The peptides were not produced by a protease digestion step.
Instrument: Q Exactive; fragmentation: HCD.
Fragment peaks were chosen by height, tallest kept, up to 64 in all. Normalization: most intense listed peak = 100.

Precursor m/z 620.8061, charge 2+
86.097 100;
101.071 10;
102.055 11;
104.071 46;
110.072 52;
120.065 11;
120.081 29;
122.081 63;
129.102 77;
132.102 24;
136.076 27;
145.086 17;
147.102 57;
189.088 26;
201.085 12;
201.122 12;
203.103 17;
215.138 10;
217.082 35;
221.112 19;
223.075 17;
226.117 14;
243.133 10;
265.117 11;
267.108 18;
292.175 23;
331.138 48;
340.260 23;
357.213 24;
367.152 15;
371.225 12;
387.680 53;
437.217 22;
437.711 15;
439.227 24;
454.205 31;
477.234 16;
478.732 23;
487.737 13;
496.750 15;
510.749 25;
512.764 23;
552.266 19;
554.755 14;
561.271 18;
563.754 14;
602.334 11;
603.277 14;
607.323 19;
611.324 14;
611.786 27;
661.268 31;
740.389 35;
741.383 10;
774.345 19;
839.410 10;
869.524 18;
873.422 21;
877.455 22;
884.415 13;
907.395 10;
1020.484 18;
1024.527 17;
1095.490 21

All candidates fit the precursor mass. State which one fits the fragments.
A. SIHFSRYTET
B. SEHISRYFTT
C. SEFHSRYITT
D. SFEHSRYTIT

Option C, SEFHSRYITT.

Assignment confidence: 90%
Ion assignments:
86.097  immonium L/I
110.072  immonium H
740.389  y6
217.082  b2
454.205  b7^2+
120.081  immonium F
136.076  immonium Y
611.786  precursor-H2O^2+
189.088  a2
510.749  b8^2+
439.227  y7^2+
512.764  y8^2+
877.455  y7
221.112  y2
552.266  b9-H2O^2+
1020.484  b8
561.271  b9^2+
203.103  y2-H2O
1024.527  y8
120.065  y1
102.055  y1-H2O
907.395  b7